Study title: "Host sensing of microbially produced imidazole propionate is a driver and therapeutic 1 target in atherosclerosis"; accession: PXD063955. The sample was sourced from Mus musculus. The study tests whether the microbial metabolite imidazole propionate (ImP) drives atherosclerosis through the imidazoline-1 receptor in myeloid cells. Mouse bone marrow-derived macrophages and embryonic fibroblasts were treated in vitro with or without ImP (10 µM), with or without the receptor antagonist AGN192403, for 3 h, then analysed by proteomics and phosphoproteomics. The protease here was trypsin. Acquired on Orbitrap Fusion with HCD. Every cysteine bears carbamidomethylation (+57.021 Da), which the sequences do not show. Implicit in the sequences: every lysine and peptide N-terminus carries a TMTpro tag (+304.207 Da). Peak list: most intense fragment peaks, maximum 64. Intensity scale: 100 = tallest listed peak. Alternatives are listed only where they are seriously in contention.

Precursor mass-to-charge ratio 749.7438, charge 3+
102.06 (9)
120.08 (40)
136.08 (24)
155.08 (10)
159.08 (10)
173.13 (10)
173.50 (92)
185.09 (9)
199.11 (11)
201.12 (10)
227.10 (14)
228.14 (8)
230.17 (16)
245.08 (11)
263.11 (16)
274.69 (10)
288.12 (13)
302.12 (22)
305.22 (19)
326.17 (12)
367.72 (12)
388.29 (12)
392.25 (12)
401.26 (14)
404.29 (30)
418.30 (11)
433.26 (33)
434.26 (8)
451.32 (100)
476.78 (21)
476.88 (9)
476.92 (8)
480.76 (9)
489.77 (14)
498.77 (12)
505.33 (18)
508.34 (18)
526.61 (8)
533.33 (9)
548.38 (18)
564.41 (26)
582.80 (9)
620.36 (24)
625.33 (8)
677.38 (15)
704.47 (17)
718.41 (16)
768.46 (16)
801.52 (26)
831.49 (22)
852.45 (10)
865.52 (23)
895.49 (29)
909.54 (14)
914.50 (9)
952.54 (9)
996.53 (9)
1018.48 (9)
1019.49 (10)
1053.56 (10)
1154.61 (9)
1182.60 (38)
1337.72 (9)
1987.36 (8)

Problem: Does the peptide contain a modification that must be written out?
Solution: Yes. Mods: deamidation on N3 and oxidation on M14.

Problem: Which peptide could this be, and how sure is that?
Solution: {"VTN(+0.98)GAFTGEISPGM(+15.99)IK": 0.95}

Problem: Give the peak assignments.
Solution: 102.06 imm. E; 120.08 imm. F; 288.12 internal TGE; 302.12 internal PGM(+15.99); 305.22 intact tag; 401.26 y5-CH4SO++; 404.29 b1; 433.26 y5++; 451.32 y1; 476.78 y6++; 505.33 b2; 564.41 y2; 620.36 b3; 677.38 b4; 704.47 y4-CH4SO; 768.46 y4; 801.52 y5-CH4SO; 865.52 y5; 895.49 b6; 952.54 y6; 996.53 b7; 1053.56 b8; 1154.61 a9; 1182.60 b9

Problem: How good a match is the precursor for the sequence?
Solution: From the calculated m/z, 749.7444, an error of -0.8 ppm follows.

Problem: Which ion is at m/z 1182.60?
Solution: mz=1182.60; ion=b9; description=the first 9 residues (VTNGAFTGE), charge 1+